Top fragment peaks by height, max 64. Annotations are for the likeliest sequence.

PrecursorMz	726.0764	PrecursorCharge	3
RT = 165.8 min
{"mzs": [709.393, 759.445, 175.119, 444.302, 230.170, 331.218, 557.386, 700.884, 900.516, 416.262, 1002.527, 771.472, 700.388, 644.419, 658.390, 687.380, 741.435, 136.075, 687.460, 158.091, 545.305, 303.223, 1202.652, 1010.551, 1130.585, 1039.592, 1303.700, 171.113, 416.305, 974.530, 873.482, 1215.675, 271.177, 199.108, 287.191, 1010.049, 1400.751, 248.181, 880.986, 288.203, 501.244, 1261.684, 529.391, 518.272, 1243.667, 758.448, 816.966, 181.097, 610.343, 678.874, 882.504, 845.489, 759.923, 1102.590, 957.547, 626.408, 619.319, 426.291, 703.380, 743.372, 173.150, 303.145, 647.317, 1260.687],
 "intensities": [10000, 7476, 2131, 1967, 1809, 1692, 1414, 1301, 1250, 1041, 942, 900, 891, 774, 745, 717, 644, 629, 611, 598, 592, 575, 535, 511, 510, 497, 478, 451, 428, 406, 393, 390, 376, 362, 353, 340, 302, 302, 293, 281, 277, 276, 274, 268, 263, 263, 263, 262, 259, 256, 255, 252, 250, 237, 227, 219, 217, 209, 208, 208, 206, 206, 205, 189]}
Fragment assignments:
mz,ion
175.119,y1
288.203,y2
416.262,y3
545.305,y4
658.390,y5
771.472,y6
900.516,y7
610.343,y9²⁺
709.393,y11²⁺
331.218,b1
444.302,b2
557.386,b3
644.419,b4
759.445,b5
957.547,b7
703.380,b10²⁺
759.923,b11²⁺
880.986,b13²⁺
158.091,y1-NH3
271.177,y2-NH3
882.504,y7-H2O
1039.592,y8-NH3
1202.652,y9-NH3
1303.700,y10-NH3
1400.751,y11-NH3
700.388,y11-H2O²⁺
700.884,y11-NH3²⁺
426.291,b2-H2O
626.408,b4-H2O
741.435,b5-H2O
1102.590,b8-H2O
303.223,a1
416.305,a2
529.391,a3
171.113,int(PT-CO)
181.097,int(PT-H2O)
199.108,int(PT)
518.272,int(PTYR)
647.317,int(PTYRE)
136.075,Y immonium
230.170,cleaved tag
Best match: (+229.16)-TLLSDPTYRELIEQLR
Reliability: 99%
Competing matches: n/a
Molecular formula: C94[13C]4H163N24[15N]O30
Explained intensity: 84%
Bonds covered: 13 of 15
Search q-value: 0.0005
Precursor neutral mass: 2175.207 Da
Residues the ladder does not order: P6-T7, Y8-R9

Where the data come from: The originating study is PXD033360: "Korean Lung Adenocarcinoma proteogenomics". In terms of species, the sample is from Homo sapiens. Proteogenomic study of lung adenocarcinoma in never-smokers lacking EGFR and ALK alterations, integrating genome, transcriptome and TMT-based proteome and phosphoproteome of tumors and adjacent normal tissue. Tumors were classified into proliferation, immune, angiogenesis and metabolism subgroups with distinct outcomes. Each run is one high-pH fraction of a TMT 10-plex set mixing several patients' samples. Sample conditions: material: lung tissue; clinical group: never-smoker lung adenocarcinoma without EGFR or ALK alteration; extract: tryptic peptides, high-pH reversed-phase fraction, global proteome; fraction: 7. The peptides come from proteins digested with trypsin. Which instrument and fragmentation? Q Exactive and HCD.